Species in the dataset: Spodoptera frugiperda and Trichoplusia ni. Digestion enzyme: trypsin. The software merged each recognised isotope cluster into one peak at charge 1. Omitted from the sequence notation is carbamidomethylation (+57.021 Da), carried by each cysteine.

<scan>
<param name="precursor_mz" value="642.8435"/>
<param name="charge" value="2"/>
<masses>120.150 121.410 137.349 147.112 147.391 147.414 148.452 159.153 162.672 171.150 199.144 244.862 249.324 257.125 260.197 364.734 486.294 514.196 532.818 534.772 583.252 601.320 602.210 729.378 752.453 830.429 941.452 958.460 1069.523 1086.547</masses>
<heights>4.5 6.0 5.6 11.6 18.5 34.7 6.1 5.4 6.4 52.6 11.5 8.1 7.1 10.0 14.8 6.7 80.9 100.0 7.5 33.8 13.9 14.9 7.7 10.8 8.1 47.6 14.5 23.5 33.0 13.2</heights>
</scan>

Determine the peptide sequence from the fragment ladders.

At charge 2+, a precursor m/z of 642.8435 gives a neutral mass of 1283.672 Da.

In the y series, reading runs from the C-terminus and begins at water plus a proton (19.018):
y1 147.112: +128.094 = K
y2 260.197: +113.085 = L/I
y4 486.294: +226.097 = a gap that may be E + P (this step gives no order)
y5 601.320: +115.026 = D
y6 729.378: +128.058 = Q
y7 830.429: +101.051 = T
y9 1086.547: +256.118 = a mass that would fit Q + Q
Delta mass, final y ion to intact peptide (MH+): 198.13 = a mass that would fit V + V

Together the steps give [198.13][256.118]TQD[226.097]LK, with each open stretch written as its mass. L stands for leucine or isoleucine, which have the same mass.

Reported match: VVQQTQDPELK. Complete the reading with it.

198.13 = VV (calculated 198.137)
256.118 = QQ (calculated 256.117)
226.097 = PE (calculated 226.095)
The whole peptide comes to 1283.672 Da, against 1283.672 measured.

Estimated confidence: 99%
Marked peaks: 147.11 y1 | 260.20 y2 | 486.29 y4 | 601.32 y5 | 729.38 y6 | 830.43 y7 | 1086.55 y9 | 199.14 b2 | 941.45 y8-NH3 | 1069.52 y9-NH3 | 534.77 y9-H2O²⁺ | 171.15 a2 | 257.13 int QQ